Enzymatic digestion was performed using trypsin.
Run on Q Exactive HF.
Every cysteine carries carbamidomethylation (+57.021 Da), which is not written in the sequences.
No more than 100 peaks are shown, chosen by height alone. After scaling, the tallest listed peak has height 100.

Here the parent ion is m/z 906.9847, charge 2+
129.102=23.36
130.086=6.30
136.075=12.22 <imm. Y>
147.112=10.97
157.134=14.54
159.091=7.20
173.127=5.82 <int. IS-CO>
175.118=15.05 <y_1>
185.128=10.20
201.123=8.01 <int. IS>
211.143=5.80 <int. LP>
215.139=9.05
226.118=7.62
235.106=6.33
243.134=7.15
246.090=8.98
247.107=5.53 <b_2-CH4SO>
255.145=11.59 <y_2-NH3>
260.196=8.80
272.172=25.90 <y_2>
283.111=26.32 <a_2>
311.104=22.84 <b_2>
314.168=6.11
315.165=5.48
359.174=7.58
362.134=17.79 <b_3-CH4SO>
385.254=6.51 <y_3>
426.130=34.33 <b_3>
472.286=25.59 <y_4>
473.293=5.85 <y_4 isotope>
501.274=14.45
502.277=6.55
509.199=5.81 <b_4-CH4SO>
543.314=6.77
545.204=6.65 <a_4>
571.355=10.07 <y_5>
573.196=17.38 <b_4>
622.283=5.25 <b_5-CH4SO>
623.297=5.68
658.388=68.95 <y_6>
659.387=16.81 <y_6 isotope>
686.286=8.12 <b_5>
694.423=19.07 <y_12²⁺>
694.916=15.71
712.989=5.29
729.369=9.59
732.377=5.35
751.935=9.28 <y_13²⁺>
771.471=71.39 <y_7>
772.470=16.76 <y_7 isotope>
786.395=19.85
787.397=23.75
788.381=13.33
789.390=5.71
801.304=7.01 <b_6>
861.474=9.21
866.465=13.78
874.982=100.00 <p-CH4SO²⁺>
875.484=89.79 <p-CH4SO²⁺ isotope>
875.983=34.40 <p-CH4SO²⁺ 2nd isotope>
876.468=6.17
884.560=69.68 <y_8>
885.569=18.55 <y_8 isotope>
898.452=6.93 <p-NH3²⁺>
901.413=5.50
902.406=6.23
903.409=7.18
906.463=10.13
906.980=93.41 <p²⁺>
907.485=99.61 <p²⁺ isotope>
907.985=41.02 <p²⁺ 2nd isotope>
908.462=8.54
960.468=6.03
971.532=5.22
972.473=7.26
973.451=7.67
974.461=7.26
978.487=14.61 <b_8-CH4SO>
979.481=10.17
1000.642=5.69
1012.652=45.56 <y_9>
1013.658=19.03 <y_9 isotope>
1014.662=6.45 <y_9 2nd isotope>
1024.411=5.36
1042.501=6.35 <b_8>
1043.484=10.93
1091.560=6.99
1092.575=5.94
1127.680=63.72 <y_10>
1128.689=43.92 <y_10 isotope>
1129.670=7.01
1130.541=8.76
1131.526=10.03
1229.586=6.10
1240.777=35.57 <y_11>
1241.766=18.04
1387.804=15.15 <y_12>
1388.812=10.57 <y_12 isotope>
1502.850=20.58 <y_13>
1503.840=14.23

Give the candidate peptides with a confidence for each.
M(ox)YDFLDKLISVSLPR (almost certain)

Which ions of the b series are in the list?
b2, b3, b4, b5, b6 and b8.

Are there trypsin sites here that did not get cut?
The count is 1, after K7.

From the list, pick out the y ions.
y1, y2, y3, y4, y5, y6, y7, y8, y9, y10, y11, y12 and y13.